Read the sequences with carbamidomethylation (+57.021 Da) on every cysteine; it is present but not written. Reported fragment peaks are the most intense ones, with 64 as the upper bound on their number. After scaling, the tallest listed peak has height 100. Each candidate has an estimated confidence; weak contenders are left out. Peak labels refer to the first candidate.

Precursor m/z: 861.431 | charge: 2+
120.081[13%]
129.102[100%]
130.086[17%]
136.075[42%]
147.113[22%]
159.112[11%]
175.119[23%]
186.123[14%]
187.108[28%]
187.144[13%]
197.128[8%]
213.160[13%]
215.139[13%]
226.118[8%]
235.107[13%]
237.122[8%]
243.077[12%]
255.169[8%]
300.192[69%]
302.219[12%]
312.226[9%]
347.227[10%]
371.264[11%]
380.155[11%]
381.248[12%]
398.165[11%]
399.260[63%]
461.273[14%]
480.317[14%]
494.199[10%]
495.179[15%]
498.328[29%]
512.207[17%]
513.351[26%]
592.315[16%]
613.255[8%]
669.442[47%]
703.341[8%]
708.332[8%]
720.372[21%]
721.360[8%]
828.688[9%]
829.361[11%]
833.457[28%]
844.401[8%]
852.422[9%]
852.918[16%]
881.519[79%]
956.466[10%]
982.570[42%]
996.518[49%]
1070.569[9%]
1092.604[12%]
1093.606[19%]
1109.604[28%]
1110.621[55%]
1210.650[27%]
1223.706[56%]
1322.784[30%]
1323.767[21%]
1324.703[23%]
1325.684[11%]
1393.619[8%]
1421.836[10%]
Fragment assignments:
147.113,y1 +K
347.227,y3 +SL
461.273,y4 +N
592.315,y5 +M
720.372,y6 +Q
833.457,y7 +L
996.518,y8 +Y
1109.604,y9 +L
1210.650,y10 +T
1324.703,y11 +N
398.165,b4
512.207,b5 +N
613.255,b6 +T
129.102,y1-18
130.086,y1-17
703.341,y6-17
380.155,b4-18
494.199,b5-18
495.179,b5-17
708.332,b7-18
852.422,parent-18^2
852.918,parent-17^2
136.075,imm Y
Match: DN[-17.0265]GKNTLYLQMNSLK
Est. probability: 70%

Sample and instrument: Organism of origin: Ursus arctos arctos. Recorded for this sample: material: blood plasma (EDTA); extract: 50K MWCO filter permeate. The peptides come from proteins digested with trypsin. Run on Q Exactive HF, fragmented with HCD.